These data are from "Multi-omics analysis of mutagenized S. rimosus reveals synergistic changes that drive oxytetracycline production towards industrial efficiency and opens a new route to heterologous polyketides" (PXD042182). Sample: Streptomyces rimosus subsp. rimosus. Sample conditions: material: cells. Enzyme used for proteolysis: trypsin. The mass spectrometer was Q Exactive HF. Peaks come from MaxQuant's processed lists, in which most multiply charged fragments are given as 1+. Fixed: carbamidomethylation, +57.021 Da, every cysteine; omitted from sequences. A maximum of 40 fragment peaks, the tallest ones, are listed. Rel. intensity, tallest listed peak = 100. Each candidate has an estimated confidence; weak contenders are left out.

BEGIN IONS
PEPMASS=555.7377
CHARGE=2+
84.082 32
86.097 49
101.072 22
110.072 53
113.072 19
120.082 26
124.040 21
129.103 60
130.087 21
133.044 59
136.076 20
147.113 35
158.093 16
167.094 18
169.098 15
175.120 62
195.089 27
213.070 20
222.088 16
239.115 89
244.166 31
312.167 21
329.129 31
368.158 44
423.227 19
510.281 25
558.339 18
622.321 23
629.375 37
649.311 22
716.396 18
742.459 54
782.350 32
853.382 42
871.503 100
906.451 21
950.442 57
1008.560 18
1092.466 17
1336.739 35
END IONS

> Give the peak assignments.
{"y1-H2O": 129.103, "a1": 133.044, "y8": 950.442, "y7": 853.382, "y1": 147.113, "Imm-K-NH3": 84.082, "y6": 782.350, "b3": 329.129, "Imm-F": 120.082, "y5": 622.321, "Imm-Q": 101.072, "y1-NH3": 130.087, "y3": 423.227}

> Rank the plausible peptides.
CPACAQFEK
Confidence: 99%

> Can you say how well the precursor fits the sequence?
The m/z should be 555.7390 in theory, so the error is -2.3 ppm.